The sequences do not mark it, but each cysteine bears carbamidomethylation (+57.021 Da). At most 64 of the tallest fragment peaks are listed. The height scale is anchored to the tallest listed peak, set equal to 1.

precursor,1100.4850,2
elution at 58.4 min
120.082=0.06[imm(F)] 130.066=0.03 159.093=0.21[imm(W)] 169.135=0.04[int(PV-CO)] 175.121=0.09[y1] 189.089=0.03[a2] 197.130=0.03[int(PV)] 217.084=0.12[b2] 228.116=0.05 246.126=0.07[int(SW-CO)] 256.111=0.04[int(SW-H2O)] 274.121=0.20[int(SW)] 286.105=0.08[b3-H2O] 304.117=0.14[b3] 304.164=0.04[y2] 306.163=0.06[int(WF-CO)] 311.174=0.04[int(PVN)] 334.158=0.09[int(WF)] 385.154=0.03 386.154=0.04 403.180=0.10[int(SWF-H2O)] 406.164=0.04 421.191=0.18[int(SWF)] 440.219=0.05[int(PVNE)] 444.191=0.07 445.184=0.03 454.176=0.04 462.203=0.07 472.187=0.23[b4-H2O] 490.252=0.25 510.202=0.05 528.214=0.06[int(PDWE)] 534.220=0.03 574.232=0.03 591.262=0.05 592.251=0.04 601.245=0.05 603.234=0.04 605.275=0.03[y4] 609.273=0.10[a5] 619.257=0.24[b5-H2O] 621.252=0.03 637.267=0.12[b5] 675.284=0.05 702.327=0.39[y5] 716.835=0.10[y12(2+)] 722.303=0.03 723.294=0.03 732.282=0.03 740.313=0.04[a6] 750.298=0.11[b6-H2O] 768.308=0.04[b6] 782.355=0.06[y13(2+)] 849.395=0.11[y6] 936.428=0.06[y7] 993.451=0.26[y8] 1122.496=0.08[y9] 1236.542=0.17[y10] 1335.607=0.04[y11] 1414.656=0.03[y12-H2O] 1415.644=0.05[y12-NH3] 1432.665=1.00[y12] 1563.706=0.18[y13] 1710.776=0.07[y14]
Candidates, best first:
* SESWFMPVNEGSFPDWER | confident, 99%
Molecular formula: C100H134N24O31S; Error: +8.5 ppm; Cleavages seen: 15 of 17; Species: Homo sapiens

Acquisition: The sample comes from Homo sapiens. The spectra were recorded with HCD fragmentation.